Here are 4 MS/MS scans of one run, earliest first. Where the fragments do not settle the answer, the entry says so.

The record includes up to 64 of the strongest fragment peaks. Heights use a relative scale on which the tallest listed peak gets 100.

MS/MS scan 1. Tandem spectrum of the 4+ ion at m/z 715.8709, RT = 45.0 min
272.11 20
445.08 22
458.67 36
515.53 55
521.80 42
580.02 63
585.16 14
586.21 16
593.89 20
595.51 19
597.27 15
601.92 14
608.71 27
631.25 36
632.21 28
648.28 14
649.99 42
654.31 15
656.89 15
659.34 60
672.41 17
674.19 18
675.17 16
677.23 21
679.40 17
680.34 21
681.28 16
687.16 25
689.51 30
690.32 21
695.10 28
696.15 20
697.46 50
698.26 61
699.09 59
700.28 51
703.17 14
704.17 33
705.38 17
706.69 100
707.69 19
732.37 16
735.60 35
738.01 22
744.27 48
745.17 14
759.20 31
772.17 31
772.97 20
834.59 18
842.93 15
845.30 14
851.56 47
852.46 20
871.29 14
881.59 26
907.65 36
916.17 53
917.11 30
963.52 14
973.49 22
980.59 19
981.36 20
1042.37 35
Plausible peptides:
1. SLNDHHVLLEGTLLKPNM(ox)VTPGSENK selected as M+1 (60%)
2. SLN(deam)DHHVLLEGTLLKPNM(ox)VTPGSENK (10%)
3. SLNDHHVLLEGTLLKPN(deam)M(ox)VTPGSENK (10%)
Fragment ions under the best match:
272.11 20 unassigned
445.08 22 unassigned
458.67 36 b8^2
515.53 55 unassigned
521.80 42 unassigned
580.02 63 b10^2
585.16 14 unassigned
586.21 16 unassigned
593.89 20 unassigned
595.51 19 unassigned
597.27 15 unassigned
601.92 14 unassigned
608.71 27 unassigned
631.25 36 y6
632.21 28 unassigned
648.28 14 unassigned
649.99 42 unassigned
654.31 15 unassigned
656.89 15 unassigned
659.34 60 unassigned
672.41 17 unassigned
674.19 18 unassigned
675.17 16 unassigned
677.23 21 unassigned
679.40 17 unassigned
680.34 21 unassigned
681.28 16 unassigned
687.16 25 b6-NH3
689.51 30 unassigned
690.32 21 unassigned
695.10 28 unassigned
696.15 20 unassigned
697.46 50 unassigned
698.26 61 unassigned
699.09 59 unassigned
700.28 51 unassigned
703.17 14 unassigned
704.17 33 b6
705.38 17 unassigned
706.69 100 unassigned
707.69 19 unassigned
732.37 16 y7
735.60 35 unassigned
738.01 22 unassigned
744.27 48 unassigned
745.17 14 unassigned
759.20 31 unassigned
772.17 31 y14^2 or b14^2
772.97 20 unassigned
834.59 18 unassigned
842.93 15 unassigned
845.30 14 unassigned
851.56 47 y16^2
852.46 20 unassigned
871.29 14 unassigned
881.59 26 unassigned
907.65 36 unassigned
916.17 53 y17^2 or b8
917.11 30 unassigned
963.52 14 unassigned
973.49 22 unassigned
980.59 19 unassigned
981.36 20 unassigned
1042.37 35 unassigned

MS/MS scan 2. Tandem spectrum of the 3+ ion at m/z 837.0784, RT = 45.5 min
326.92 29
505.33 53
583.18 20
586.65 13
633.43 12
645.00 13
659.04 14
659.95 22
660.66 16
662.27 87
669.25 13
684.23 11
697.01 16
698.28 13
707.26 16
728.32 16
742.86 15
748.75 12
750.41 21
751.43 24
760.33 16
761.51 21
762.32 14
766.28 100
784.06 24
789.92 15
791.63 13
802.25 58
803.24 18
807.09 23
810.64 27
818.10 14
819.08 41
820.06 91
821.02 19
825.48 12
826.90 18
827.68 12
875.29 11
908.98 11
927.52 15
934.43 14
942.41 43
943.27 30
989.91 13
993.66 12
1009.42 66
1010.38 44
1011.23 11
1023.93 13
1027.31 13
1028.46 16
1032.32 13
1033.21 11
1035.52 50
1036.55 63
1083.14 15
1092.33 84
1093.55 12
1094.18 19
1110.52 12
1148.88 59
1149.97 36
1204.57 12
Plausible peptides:
1. NVIIWGNHSSTQYPDVN(deam)HATVR (85%)
Explained intensity: 36% | Residues whose order the peaks leave open: N1-V2, G6-H8, S9-Q12, P14-V16, A19-R22
Fragment ions:
326.92 29 b3
505.33 53 y9^2
583.18 20 y5
586.65 13 unassigned
633.43 12 unassigned
645.00 13 unassigned
659.04 14 unassigned
659.95 22 unassigned
660.66 16 unassigned
662.27 87 unassigned
669.25 13 b12^2
684.23 11 unassigned
697.01 16 unassigned
698.28 13 y6
707.26 16 unassigned
728.32 16 unassigned
742.86 15 unassigned
748.75 12 unassigned
750.41 21 unassigned
751.43 24 unassigned
760.33 16 unassigned
761.51 21 unassigned
762.32 14 unassigned
766.28 100 y20^3
784.06 24 unassigned
789.92 15 unassigned
791.63 13 unassigned
802.25 58 unassigned
803.24 18 unassigned
807.09 23 unassigned
810.64 27 unassigned
818.10 14 unassigned
819.08 41 unassigned
820.06 91 unassigned
821.02 19 unassigned
825.48 12 unassigned
826.90 18 unassigned
827.68 12 unassigned
875.29 11 unassigned
908.98 11 unassigned
927.52 15 unassigned
934.43 14 b8
942.41 43 y17^2
943.27 30 unassigned
989.91 13 unassigned
993.66 12 unassigned
1009.42 66 y9
1010.38 44 y9 isotope
1011.23 11 unassigned
1023.93 13 unassigned
1027.31 13 unassigned
1028.46 16 unassigned
1032.32 13 b18^2
1033.21 11 unassigned
1035.52 50 y18^2
1036.55 63 unassigned
1083.14 15 unassigned
1092.33 84 y19^2
1093.55 12 unassigned
1094.18 19 unassigned
1110.52 12 unassigned
1148.88 59 y20^2
1149.97 36 unassigned
1204.57 12 unassigned

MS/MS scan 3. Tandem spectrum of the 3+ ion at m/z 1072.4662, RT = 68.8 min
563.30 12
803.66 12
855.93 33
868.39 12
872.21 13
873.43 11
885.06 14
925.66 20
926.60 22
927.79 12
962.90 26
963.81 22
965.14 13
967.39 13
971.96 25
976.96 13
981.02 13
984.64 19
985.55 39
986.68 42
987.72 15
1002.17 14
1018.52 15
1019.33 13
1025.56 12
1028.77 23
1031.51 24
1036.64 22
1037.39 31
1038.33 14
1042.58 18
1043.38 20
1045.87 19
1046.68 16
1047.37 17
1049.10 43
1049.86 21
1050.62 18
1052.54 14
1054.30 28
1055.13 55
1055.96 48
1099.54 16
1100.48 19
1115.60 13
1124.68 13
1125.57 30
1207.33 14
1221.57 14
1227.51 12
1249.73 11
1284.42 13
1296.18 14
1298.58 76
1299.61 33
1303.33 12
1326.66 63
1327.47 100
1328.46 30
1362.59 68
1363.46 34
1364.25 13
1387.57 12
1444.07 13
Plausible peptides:
1. WAAYAGPGGWNDPDMLEVGNGGMTYHEYR selected as M+1 (35%)
2. WAAYAGPGGWN(deam)DPDMLEVGNGGMTYHEYR (30%)
3. WAAYAGPGGWNDPDMLEVGN(deam)GGMTYHEYR (25%)
The 1 Da shift has two readings: isotope or deamidation.
Fragment ions under the best match:
563.30 12 b5
803.66 12 unassigned
855.93 33 unassigned
868.39 12 y6
872.21 13 unassigned
873.43 11 unassigned
885.06 14 y24^3
925.66 20 unassigned
926.60 22 unassigned
927.79 12 unassigned
962.90 26 y26^3
963.81 22 unassigned
965.14 13 unassigned
967.39 13 unassigned
971.96 25 unassigned
976.96 13 unassigned
981.02 13 unassigned
984.64 19 unassigned
985.55 39 unassigned
986.68 42 y27^3
987.72 15 unassigned
1002.17 14 unassigned
1018.52 15 unassigned
1019.33 13 unassigned
1025.56 12 unassigned
1028.77 23 unassigned
1031.51 24 unassigned
1036.64 22 unassigned
1037.39 31 unassigned
1038.33 14 unassigned
1042.58 18 y18^2 or b20-H2O^2
1043.38 20 unassigned
1045.87 19 unassigned
1046.68 16 unassigned
1047.37 17 unassigned
1049.10 43 unassigned
1049.86 21 unassigned
1050.62 18 unassigned
1052.54 14 unassigned
1054.30 28 unassigned
1055.13 55 unassigned
1055.96 48 unassigned
1099.54 16 y19^2 or b22-H2O^2
1100.48 19 unassigned
1115.60 13 unassigned
1124.68 13 unassigned
1125.57 30 unassigned
1207.33 14 unassigned
1221.57 14 unassigned
1227.51 12 y10
1249.73 11 y22^2
1284.42 13 y11
1296.18 14 unassigned
1298.58 76 unassigned
1299.61 33 unassigned
1303.33 12 unassigned
1326.66 63 y24^2
1327.47 100 unassigned
1328.46 30 unassigned
1362.59 68 unassigned
1363.46 34 unassigned
1364.25 13 unassigned
1387.57 12 unassigned
1444.07 13 y26^2

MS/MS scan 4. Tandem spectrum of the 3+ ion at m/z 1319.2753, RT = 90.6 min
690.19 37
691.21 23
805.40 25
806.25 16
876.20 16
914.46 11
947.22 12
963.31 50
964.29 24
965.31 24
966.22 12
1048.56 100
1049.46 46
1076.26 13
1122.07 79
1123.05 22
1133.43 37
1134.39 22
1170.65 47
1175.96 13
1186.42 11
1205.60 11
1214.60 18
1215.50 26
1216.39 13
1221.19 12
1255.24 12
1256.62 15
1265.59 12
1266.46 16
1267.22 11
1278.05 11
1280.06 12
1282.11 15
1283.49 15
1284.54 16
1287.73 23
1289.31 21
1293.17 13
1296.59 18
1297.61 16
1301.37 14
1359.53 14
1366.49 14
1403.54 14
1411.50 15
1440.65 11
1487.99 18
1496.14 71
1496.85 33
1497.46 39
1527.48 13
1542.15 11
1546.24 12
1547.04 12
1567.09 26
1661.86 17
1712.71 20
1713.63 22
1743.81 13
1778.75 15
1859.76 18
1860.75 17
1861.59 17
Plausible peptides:
1. YLGPFSAQTPSYLTGEFPGDYGWDTAGLSADPEAFAR selected as M+1 (85%)
Explained intensity: 53% | Residues whose order the peaks leave open: Y1-Q8, P10-L13, P18-A26, G27-L28, P32-R37
Fragment ions:
690.19 37 y6
691.21 23 unassigned
805.40 25 y7
806.25 16 y7 isotope
876.20 16 y8
914.46 11 unassigned
947.22 12 unassigned
963.31 50 y9
964.29 24 y9 isotope
965.31 24 b9
966.22 12 b9 isotope
1048.56 100 y20^2
1049.46 46 unassigned
1076.26 13 unassigned
1122.07 79 y21^2
1123.05 22 unassigned
1133.43 37 y11
1134.39 22 y11 isotope
1170.65 47 unassigned
1175.96 13 unassigned
1186.42 11 y22^2
1205.60 11 unassigned
1214.60 18 unassigned
1215.50 26 y23^2
1216.39 13 unassigned
1221.19 12 unassigned
1255.24 12 unassigned
1256.62 15 y24-H2O^2
1265.59 12 y24^2
1266.46 16 unassigned
1267.22 11 unassigned
1278.05 11 unassigned
1280.06 12 unassigned
1282.11 15 unassigned
1283.49 15 unassigned
1284.54 16 a12
1287.73 23 unassigned
1289.31 21 unassigned
1293.17 13 unassigned
1296.59 18 unassigned
1297.61 16 unassigned
1301.37 14 unassigned
1359.53 14 unassigned
1366.49 14 unassigned
1403.54 14 y26^2 or y14-NH3
1411.50 15 b26^2
1440.65 11 unassigned
1487.99 18 unassigned
1496.14 71 y28^2
1496.85 33 b28^2
1497.46 39 unassigned
1527.48 13 unassigned
1542.15 11 unassigned
1546.24 12 y29^2
1547.04 12 unassigned
1567.09 26 unassigned
1661.86 17 unassigned
1712.71 20 b16
1713.63 22 b16 isotope
1743.81 13 unassigned
1778.75 15 unassigned
1859.76 18 b17
1860.75 17 b17 isotope
1861.59 17 unassigned

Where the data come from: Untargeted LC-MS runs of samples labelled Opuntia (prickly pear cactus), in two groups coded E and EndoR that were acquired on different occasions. The proteins underwent trypsin digestion. Fragment ions were generated by CID. MS2 resolution: low (0.5 m/z tolerance).